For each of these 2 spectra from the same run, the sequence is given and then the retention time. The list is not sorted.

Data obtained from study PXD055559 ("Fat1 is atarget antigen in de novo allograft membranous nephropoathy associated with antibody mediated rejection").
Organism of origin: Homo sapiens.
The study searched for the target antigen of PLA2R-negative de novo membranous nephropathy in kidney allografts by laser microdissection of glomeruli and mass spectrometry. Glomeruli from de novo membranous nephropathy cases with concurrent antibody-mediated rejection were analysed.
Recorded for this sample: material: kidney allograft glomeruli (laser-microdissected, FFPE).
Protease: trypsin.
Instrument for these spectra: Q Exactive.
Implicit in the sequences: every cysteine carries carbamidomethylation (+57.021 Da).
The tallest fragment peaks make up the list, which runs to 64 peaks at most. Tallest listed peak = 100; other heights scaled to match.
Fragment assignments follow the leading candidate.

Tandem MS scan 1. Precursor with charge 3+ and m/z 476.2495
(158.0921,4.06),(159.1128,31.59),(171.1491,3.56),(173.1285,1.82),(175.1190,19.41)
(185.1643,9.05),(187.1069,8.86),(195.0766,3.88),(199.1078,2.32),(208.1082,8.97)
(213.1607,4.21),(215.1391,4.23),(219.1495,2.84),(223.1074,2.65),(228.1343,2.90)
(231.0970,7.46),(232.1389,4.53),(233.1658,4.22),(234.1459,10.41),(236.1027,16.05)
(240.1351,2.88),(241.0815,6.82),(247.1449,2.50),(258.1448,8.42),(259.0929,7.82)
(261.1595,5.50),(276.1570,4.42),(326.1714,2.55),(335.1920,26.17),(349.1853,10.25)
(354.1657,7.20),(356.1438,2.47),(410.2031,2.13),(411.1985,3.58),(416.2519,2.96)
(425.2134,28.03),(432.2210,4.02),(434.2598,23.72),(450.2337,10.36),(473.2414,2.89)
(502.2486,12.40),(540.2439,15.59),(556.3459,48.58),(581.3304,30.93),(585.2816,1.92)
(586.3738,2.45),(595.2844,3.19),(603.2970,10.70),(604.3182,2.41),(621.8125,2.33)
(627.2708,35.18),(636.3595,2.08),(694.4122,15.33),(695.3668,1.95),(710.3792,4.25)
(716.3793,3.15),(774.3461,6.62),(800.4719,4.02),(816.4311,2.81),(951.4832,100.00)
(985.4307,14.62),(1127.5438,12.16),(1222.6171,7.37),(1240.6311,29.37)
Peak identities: 556.3459 b6, 627.2708 y5, 159.1128 a2, 1240.6311 y11, 425.2134 y3, 175.1190 y1, 540.2439 y4, 985.4307 y9, 1127.5438 y10, 187.1069 b2, 1222.6171 y11-H2O, 774.3461 y6, 158.0921 y1-NH3, 800.4719 b8, 636.3595 b7-NH3
Best match: SVLK[Methyl]GGPFSDSYR (0.90)
Eluted at 40.4 min

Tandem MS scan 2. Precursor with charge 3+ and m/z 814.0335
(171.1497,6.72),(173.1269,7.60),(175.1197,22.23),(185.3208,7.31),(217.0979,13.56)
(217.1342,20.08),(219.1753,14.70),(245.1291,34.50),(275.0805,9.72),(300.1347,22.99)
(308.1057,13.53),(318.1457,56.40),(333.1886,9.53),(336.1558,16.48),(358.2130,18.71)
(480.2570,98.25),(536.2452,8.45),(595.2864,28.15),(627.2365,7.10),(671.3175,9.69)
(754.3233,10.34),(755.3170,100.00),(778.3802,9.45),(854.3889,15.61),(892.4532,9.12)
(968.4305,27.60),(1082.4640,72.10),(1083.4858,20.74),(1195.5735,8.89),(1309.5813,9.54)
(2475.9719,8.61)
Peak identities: 755.3170 y6, 480.2570 y4, 1082.4640 y9, 318.1457 b3-H2O, 245.1291 y2-NH3, 595.2864 y5, 968.4305 y8, 175.1197 y1, 358.2130 internal-PFL, 336.1558 b3, 854.3889 y7, 217.0979 b2-H2O, 308.1057 internal-FC, 275.0805 internal-CN, 1309.5813 y11, 333.1886 y3, 1195.5735 y10
Best match: FSTMPFLFCNINNVCN[Deamidated]FASR (0.99)
Eluted at 86.0 min